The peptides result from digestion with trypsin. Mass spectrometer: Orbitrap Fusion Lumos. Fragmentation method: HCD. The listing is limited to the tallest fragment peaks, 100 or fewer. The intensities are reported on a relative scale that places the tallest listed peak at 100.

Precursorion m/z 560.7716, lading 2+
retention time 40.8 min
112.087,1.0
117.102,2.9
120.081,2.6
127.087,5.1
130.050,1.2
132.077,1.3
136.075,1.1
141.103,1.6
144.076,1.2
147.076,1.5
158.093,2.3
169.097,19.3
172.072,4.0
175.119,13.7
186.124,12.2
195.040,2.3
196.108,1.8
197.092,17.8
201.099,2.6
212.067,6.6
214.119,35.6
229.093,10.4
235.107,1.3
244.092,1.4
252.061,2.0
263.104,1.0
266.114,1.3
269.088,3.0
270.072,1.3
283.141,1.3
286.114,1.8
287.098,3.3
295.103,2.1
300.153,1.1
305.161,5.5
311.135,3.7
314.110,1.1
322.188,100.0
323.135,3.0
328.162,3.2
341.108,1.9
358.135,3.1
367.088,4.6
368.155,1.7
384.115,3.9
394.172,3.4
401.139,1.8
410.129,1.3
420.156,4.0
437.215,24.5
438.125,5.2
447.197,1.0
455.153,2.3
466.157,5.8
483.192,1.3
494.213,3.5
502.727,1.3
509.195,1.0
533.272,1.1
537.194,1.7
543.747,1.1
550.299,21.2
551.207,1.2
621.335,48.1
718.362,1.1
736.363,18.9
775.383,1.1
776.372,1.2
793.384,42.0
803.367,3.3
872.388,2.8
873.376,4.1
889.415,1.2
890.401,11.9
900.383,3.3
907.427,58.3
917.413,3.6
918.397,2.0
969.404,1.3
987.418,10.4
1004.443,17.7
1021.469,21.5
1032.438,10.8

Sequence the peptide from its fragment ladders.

Precursor m/z 560.7716, charge 2+, neutral mass 1119.529 Da.

y-ion series, C-terminus onward, starting at 19.018 (water plus a proton):
y1 175.119: +156.101 = R
y2 322.188: +147.069 = F
y3 437.215: +115.027 = D
y4 550.299: +113.084 = L/I
y5 621.335: +71.036 = A
y6 736.363: +115.028 = D
y7 793.384: +57.021 = G
y8 907.427: +114.043 = N
y9 1021.469: +114.042 = N
Step from the last y ion to MH+: 99.07 = V

From a start of one proton (1.007), the b ions read from the N-terminal end:
b2 214.119: +213.112 = a gap, perhaps G + R, or N + V
b3 328.162: +114.043 = N

The peptide assignment is VNNGDALDFR, for which the calculated mass is 1119.531 Da. The steps do not tell L from I, so the letters chosen there are not shown by the ladders.

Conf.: 0.99
Fragment matches: 322.188 -> y(2), 907.427 -> y(8), 621.335 -> y(5), 793.384 -> y(7), 214.119 -> b(2), 437.215 -> y(3), 1021.469 -> y(9), 550.299 -> y(4), 736.363 -> y(6), 197.092 -> b(2)-NH3, 1004.443 -> y(9)-NH3, 175.119 -> y(1), 186.124 -> a(2), 890.401 -> y(8)-NH3, 229.093 -> internal-NN, 305.161 -> y(2)-NH3, 172.072 -> internal-NG, 311.135 -> b(3)-NH3, 287.098 -> internal-NGD, 328.162 -> b(3), 358.135 -> internal-NGDA, 201.099 -> internal-NN-CO, 120.081 -> F immonium, 158.093 -> y(1)-NH3, 286.114 -> internal-NNG, 401.139 -> internal-NNGD, 196.108 -> b(2)-H2O, 368.155 -> b(4)-NH3, 244.092 -> internal-GDA, 235.107 -> internal-DF-CO, 502.727 -> y(9)-NH3++, 889.415 -> y(8)-H2O, 144.076 -> internal-NG-CO, 533.272 -> y(4)-NH3, 112.087 -> R-NH3 immonium, 263.104 -> internal-DF